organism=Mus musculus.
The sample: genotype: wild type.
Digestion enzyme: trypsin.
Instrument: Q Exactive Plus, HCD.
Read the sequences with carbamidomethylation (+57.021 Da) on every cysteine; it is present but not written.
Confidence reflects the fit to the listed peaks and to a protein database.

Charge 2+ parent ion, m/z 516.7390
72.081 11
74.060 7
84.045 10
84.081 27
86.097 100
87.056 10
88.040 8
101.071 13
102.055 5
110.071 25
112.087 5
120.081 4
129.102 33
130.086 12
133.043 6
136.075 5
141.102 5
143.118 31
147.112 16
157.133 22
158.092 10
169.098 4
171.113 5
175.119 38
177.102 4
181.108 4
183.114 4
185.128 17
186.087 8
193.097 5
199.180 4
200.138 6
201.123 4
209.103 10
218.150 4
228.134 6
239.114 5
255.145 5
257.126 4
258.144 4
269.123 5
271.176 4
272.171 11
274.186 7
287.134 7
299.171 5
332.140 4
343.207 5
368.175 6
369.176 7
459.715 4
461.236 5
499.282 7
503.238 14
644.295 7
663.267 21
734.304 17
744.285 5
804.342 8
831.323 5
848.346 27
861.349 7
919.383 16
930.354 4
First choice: IANACCAPR
Est. probability: 0.99
Monoisotopic mass: 1031.4641 Da; Share of listed intensity explained: 51%; Bond coverage: 8 of 8; Peptide ends: one end was not made by the enzyme
Marked peaks: immonium L/I 86.10 | immonium N 87.06 | immonium R-17 112.09 | immonium C(cam) 133.04 | internal-AP-28 141.10 | a2 157.13 | y1-17 158.09 | internal-AP 169.10 | y1 175.12 | b2 185.13 | internal-AN 186.09 | y2-17 255.15 | internal-ANA 257.13 | a3 271.18 | y2 272.17 | b3 299.17 | y5^2 332.14 | y3 343.21 | y4 503.24 | y5 663.27 | y6 734.30 | b7-17 744.29 | y7-17 831.32 | y7 848.35 | y8 919.38